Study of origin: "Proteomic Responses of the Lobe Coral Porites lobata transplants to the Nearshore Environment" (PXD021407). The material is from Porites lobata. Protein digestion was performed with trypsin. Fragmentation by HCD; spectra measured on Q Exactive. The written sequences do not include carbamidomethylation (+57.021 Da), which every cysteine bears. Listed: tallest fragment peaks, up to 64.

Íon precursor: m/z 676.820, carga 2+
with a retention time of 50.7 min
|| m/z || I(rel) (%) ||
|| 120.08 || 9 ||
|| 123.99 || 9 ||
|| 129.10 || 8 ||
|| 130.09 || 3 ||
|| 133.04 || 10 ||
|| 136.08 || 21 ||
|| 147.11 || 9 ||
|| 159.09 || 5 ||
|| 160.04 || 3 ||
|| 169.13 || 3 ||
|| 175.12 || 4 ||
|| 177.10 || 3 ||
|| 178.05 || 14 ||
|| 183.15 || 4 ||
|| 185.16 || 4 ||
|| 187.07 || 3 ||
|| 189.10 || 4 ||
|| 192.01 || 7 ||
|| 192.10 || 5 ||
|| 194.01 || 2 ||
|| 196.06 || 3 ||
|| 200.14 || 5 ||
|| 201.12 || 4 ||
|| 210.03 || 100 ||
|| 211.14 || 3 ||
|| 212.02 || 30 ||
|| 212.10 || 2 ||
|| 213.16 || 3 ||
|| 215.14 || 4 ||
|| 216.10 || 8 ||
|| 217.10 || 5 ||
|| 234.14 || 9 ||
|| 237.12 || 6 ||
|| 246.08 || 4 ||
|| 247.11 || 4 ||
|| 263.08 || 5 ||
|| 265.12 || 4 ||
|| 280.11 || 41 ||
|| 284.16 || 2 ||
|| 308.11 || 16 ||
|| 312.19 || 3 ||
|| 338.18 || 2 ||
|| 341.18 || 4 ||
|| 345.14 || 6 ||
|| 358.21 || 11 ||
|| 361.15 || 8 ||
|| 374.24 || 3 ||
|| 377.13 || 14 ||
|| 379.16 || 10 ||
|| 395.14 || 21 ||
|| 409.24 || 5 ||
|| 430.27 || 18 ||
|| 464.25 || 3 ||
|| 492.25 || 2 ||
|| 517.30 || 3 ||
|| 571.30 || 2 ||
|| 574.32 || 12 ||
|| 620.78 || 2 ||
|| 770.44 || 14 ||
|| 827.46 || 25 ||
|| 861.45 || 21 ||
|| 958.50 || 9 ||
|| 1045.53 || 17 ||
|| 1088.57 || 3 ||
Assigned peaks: 120.08 = imm F, 129.10 = y1-H2O, 130.09 = y1-NH3, 133.04 = a1, 147.11 = y1, 234.14 = y2, 280.11 = a2, 284.16 = SPV internal, 308.11 = b2, 341.18 = PVGS internal, 377.13 = b3-H2O, 395.14 = b3, 430.27 = y4, 517.30 = y5, 574.32 = y6, 770.44 = y8, 827.46 = y9, 958.50 = y10, 1045.53 = y11
Possible identities:
1. CFSMGPVGSPVSK | 0.99
Modified residues: only the fixed ones | Matched intensity: 40% | Bonds covered: 9 of 12 | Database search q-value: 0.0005 | Species: Porites lobata | Specificity: one end was not made by the enzyme